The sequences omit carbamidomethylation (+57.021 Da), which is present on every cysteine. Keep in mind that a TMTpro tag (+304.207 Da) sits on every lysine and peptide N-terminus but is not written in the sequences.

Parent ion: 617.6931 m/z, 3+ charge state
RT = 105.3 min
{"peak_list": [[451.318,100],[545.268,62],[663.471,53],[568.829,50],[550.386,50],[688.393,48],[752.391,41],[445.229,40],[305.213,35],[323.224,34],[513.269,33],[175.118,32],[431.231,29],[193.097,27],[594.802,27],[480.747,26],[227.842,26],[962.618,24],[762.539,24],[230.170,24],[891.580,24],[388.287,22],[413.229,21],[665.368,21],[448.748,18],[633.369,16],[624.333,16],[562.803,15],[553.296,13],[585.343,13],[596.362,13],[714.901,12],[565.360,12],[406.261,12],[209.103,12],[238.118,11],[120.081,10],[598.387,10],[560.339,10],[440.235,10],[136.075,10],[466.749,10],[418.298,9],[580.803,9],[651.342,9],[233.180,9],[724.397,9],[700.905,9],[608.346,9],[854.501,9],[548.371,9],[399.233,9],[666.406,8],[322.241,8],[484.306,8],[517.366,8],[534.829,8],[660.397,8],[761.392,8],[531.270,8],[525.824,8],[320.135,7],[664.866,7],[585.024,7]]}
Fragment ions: 451.318 is y1, 545.268 is b7 2+, 663.471 is y3, 550.386 is y2, 752.391 is b4, 305.213 is intact tag, 594.802 is b8 2+, 762.539 is y4, 585.343 is y8-NH3 2+, 651.342 is b9 2+, 724.397 is a4
Peptide call: CLSSEHAVIVK 85%; else CLSSHEAVIVK 10%
The peaks leave doubt about the order of one residue pair.
Elemental formula: C69[13C]14H141N17[15N]4O23S; Mass error: -0.3 ppm; Intensity explained: 33%; Cleavages seen: 5 of 10; Protein: Ubiquitin carboxyl-terminal hydrolase 28 (USP28, Q96RU2); Position in protein: 733-743; Taxon: Homo sapiens

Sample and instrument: The sample was prepared from Homo sapiens. Sample conditions: method: TMTpro 18-plex, Orbitrap HCD MS2. Proteins were cut into peptides with trypsin. Fragmentation by HCD.